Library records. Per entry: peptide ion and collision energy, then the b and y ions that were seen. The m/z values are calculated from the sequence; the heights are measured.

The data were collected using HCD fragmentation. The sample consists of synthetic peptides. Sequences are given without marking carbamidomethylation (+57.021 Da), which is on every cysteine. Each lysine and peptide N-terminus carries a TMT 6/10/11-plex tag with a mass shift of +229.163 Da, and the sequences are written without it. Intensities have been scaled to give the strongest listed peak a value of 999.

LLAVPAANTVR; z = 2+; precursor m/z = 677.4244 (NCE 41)
175.119 579 y1
274.187 100 y2
343.254 749 b1
375.235 60 y3
456.338 579 b2
489.278 40 y4
527.375 999 b3
560.315 50 y5
626.444 779 b4
631.352 40 y6
728.405 490 y7
794.534 120 b6
827.473 150 y8
865.571 60 b7
898.510 280 y9
979.614 20 b8
1011.595 320 y10
1080.661 10 b9

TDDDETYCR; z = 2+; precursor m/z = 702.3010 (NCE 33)
175.119 470 y1
331.218 190 b1
335.150 80 y2
446.245 549 b2
498.213 100 y3
561.272 769 b3
599.261 380 y4
676.299 969 b4
728.303 999 y5
805.341 509 b5
843.330 659 y6
906.389 400 b6
958.357 370 y7
1069.452 340 b7
1073.384 110 y8

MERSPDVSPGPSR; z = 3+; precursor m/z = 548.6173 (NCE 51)
175.119 879 y1
257.143 50 y5++
262.151 70 y2
323.681 350 b3++
359.204 170 y3
361.211 460 b1
367.197 90 b4++
416.225 410 y4
473.237 999 b6++
490.253 480 b2
513.278 759 y5
522.771 80 b7++
566.287 130 b8++
600.310 240 y6
614.813 40 b9++
642.321 90 y12++
643.324 60 b10++
646.354 40 b3
699.378 450 y7
814.405 100 y8
911.458 120 y9
945.466 150 b6
998.490 30 y10
1044.535 30 b7
1131.567 40 b8

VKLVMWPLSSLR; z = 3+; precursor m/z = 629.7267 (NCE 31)
175.119 949 y1
288.203 70 y2
329.239 80 b1
336.706 110 y6++
343.752 150 b2++
400.294 460 b3++
449.828 999 b4++
462.267 80 y4
515.348 979 b5++
575.351 90 y5
608.388 949 b6++
672.404 829 y6
713.456 210 b8++
756.972 140 b9++
779.971 190 y11++
799.581 40 b3
800.488 130 b10++
857.031 60 b11++
898.649 70 b4
989.524 559 y8
1088.592 120 y9
1201.676 90 y10
1215.769 90 b6

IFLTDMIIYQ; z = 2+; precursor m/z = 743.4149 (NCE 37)
147.076 539 y1
310.140 430 y2
343.254 130 b1
490.323 140 b2
603.407 150 b3
704.454 70 b4
819.481 999 b5
950.522 819 b6
1063.606 380 b7
1176.690 60 b8

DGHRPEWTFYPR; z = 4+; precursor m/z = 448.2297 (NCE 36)
136.589 40 y2++
175.119 709 y1
264.815 10 b5+++
270.142 20 b3++
272.172 889 y2
291.655 10 y4++
307.830 40 b6+++
345.197 220 b1
348.193 220 b4++
369.856 50 b7+++
396.719 70 b5++
402.219 70 b2
435.235 659 y3
461.241 999 b6++
539.278 70 b3
554.280 260 b7++
582.303 779 y4
604.804 250 b8++
678.338 150 b9++
683.351 170 y5
695.379 40 b4
921.474 30 b6
1208.601 20 b8

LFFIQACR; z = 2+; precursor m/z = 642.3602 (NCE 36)
175.119 579 y1
335.150 80 y2
343.254 669 b1
406.187 120 y3
490.323 519 b2
534.245 160 y4
637.391 999 b3
647.329 200 y5
750.475 579 b4
794.398 340 y6
878.534 430 b5
941.466 789 y7
949.571 200 b6
1109.602 120 b7

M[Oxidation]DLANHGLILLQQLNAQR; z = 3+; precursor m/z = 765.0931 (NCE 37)
175.119 120 y1
303.178 30 y2
374.215 80 y3
464.231 290 b6++
488.258 80 y4
492.233 100 b2
492.742 999 b7++
542.317 10 y9++
549.284 460 b8++
601.342 110 y5
605.317 50 b3
605.826 200 b9++
662.368 70 b10++
676.354 80 b4
718.910 10 b11++
729.400 170 y6
752.441 10 y13++
790.397 320 b5
857.459 320 y7
927.456 20 b6
970.543 390 y8
984.477 10 b7
1083.627 390 y9
1097.561 10 b8
1196.711 240 y10
1309.795 70 y11
1366.817 120 y12

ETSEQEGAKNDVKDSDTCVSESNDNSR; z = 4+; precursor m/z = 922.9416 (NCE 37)
175.119 280 y1
262.151 50 y2
359.213 250 b1
376.194 739 y3
460.260 110 b2
491.221 70 y4
547.292 70 b3
605.264 70 y5
676.335 210 b4
692.296 310 y6
702.055 110 b13+++
709.880 170 b9++
740.397 669 b14+++
766.901 70 b10++
769.407 40 b15+++
804.394 120 b5
807.750 999 b16+++
821.338 110 y7
824.415 849 b11++
841.432 70 b17+++
873.949 70 b12++
876.757 70 y19+++
894.776 240 b18+++
900.436 90 y20+++
908.370 420 y8
927.799 150 b19+++
933.436 210 b6
956.809 190 b20+++
971.934 80 y15++
990.458 120 b7
999.824 180 b21+++
1005.144 50 y23+++
1007.439 180 y9
1021.468 470 y16++
1061.495 100 b8
1066.849 50 b23+++
1078.982 80 y17++
1110.092 60 b14++
1110.851 100 y26+++
1136.003 80 y18++
1167.469 120 y10
1172.216 390 b26+++
1268.517 549 y11
1383.544 50 y12
1470.576 350 y13
1585.603 50 y14